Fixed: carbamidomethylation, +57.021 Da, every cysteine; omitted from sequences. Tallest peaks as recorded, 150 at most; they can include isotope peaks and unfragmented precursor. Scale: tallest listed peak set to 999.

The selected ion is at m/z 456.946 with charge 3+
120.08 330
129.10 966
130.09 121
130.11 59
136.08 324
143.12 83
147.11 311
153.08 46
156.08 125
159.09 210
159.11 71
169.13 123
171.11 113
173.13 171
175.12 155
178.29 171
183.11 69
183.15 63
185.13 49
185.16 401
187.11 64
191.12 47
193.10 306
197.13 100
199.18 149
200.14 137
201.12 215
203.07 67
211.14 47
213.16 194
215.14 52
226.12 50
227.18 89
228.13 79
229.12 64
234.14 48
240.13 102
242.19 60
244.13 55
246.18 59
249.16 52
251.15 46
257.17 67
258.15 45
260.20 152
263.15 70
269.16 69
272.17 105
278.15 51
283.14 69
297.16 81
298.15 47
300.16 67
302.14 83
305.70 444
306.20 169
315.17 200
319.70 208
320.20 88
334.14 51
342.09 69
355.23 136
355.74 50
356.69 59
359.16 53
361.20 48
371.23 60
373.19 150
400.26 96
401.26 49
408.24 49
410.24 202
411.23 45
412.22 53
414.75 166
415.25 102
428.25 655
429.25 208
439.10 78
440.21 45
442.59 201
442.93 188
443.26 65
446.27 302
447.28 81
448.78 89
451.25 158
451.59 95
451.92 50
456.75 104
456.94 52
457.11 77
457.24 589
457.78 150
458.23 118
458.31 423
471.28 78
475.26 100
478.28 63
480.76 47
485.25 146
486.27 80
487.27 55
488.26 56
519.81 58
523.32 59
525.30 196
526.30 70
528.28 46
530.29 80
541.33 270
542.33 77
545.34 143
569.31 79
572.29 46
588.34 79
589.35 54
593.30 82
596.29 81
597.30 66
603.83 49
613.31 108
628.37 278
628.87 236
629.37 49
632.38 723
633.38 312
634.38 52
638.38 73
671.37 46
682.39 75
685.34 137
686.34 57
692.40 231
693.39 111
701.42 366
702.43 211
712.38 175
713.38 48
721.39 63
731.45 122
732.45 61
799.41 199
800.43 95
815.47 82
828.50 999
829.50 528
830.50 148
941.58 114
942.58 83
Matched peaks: 147.11 -> y1+, 260.20 -> y2+, 446.27 -> y3+, 545.34 -> y4+, 632.38 -> y5+, 731.45 -> y6+, 828.50 -> y7+, 414.75 -> y7++, 941.58 -> y8+, 628.37 -> y11++, 171.11 -> b2+, 428.25 -> b4+, 541.33 -> b5+, 638.38 -> b6+, 319.70 -> b6++, 129.10 -> y1-H2O+, 130.09 -> y1-NH3+, 242.19 -> y2-H2O+, 410.24 -> b4-H2O+, 523.32 -> b5-H2O+, 143.12 -> a2+, 400.26 -> a4+, 297.16 -> int GEK-H2O, 315.17 -> int GEK, 371.23 -> int EKI, 373.19 -> int SVW, 486.27 -> int SVWI, 569.31 -> int PVSVW, 682.39 -> int PVSVWI, 159.09 -> imm. W, 130.11 -> y1-H2O+ iso1, 320.20 -> b6++ iso1, 401.26 -> a4+ iso1, 415.25 -> y7++ iso1, 429.25 -> b4+ iso1, 447.28 -> y3+ iso1, 487.27 -> int SVWI iso1, 542.33 -> b5+ iso1, 628.87 -> y11++ iso1, 629.37 -> y11++ iso2, 633.38 -> y5+ iso1, 732.45 -> y6+ iso1, 829.50 -> y7+ iso1, 830.50 -> y7+ iso2, 942.58 -> y8+ iso1
Ranking:
1. IGEKIPVSVWIK (very strong, 99%)
Modified residues: none
Chemical formula: C66H109N15O16
Monoisotopic mass: 1367.8177 Da
Matched intensity: 44%
Organism: Mus musculus
Order not shown by the fragments: E3-K4

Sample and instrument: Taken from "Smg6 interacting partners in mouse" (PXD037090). Sample from Mus musculus. Experimental condition: material: chromatoid body from testis; genotype: Smg6 germ-cell conditional knockout (Ngn3-Cre); extract: DDX4 immunoprecipitation (chromatoid body isolation). Proteins were digested with trypsin. The fragmentation method was HCD, and the measurements were made on LTQ Orbitrap Elite.